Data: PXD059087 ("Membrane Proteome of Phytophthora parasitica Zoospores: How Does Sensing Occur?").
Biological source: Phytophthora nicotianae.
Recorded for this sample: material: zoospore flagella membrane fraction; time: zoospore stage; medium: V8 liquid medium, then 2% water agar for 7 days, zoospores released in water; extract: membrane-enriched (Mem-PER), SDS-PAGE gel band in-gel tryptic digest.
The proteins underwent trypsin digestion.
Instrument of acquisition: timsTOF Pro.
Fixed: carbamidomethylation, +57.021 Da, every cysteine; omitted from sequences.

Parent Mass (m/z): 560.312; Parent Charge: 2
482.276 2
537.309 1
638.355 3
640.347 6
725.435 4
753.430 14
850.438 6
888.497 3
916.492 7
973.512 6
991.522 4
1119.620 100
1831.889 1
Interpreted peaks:
ion	m/z
b4	482.276
y5	537.309
y6	638.355
b6	640.347
a7	725.435
b7	753.430
y8	850.438
a8	888.497
b8	916.492
b9	973.512
parent	1119.620
Best candidate: LRPDTGLYGK
Reliability: confident, 99%
Alternatives: -
PTMs: none
Formula: C50H82N14O15
Calculated mass: 1118.6084 Da
Share of listed intensity explained: 97%
Cleavages seen: 7 of 9
Order taken from the database: L1-R2, P3-D4